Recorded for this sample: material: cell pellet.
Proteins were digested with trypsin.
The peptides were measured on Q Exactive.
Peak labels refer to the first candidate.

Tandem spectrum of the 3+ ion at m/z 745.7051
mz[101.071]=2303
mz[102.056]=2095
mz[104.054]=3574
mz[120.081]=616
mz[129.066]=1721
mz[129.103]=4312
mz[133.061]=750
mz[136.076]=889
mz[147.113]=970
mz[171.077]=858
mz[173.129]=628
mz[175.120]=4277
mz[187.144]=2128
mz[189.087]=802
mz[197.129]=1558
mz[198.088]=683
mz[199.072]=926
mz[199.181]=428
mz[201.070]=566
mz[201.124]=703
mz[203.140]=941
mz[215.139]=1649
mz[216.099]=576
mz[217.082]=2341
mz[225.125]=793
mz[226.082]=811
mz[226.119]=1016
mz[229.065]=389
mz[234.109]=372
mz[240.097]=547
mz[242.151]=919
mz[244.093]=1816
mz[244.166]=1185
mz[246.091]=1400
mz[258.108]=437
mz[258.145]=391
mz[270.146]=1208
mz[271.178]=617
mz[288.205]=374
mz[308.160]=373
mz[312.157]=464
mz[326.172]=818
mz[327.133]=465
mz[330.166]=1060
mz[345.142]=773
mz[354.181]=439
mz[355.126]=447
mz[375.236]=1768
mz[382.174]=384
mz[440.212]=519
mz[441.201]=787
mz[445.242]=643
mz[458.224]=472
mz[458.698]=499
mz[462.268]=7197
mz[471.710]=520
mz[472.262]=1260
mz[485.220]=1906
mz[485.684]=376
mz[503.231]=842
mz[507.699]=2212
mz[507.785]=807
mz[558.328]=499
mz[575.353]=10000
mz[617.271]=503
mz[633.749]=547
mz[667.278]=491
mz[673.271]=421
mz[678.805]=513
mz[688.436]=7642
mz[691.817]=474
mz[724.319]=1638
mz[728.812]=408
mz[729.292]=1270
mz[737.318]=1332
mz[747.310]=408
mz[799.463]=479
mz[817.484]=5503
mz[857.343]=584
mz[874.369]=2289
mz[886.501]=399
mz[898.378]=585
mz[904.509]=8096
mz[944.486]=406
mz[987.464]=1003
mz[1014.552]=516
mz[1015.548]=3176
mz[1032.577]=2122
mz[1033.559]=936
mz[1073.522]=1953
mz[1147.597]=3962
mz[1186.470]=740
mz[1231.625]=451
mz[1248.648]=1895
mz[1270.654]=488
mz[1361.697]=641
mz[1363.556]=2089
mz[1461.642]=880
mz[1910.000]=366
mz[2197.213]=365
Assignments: 175.12 -> y1, 288.21 -> y2, 375.24 -> y3, 462.27 -> y4, 575.35 -> y5, 688.44 -> y6, 817.48 -> y7, 904.51 -> y8, 1032.58 -> y9, 1147.60 -> y10, 1248.65 -> y11, 246.09 -> b2, 503.23 -> b4, 617.27 -> b5, 874.37 -> b7, 987.46 -> b8, 271.18 -> y2-NH3, 445.24 -> y4-NH3, 558.33 -> y5-NH3, 799.46 -> y7-H2O, 886.50 -> y8-H2O, 1014.55 -> y9-H2O, 1015.55 -> y9-NH3, 507.79 -> y9-H2O(2+), 1231.63 -> y11-NH3, 229.07 -> b2-NH3, 485.22 -> b4-H2O, 729.29 -> b6-NH3, 857.34 -> b7-NH3, 173.13 -> int(LS-CO), 187.14 -> int(LT-CO), 189.09 -> int(TD-CO), 197.13 -> int(LT-H2O), 198.09 -> int(QS-H2O), 199.07 -> int(TD-H2O), 201.12 -> int(LS), 215.14 -> int(LT), 216.10 -> int(QS), 217.08 -> int(TD), 226.08 -> int(EN-H2O), 240.10 -> int(EQ-H2O), 242.15 -> int(QL), 244.09 -> int(EN), 258.11 -> int(EQ), 258.15 -> int(KE), 312.16 -> int(LTD-H2O), 327.13 -> int(TDQ-H2O), 330.17 -> int(LTD), 345.14 -> int(TDQ), 458.22 -> int(QLTD), 101.07 -> imm Q, 102.06 -> imm E, 104.05 -> imm M
Call: MNKENEQLTDQSEILSSLR 99%
Calculated mass: 2234.0849 Da
Precursor error: +3.8 ppm
Intensity explained: 71%
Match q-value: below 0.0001
Protein: Acetyl-coenzyme A carboxylase carboxyl transferase subunit alpha (accA, A0AA87TFQ8)
Residues: 1-19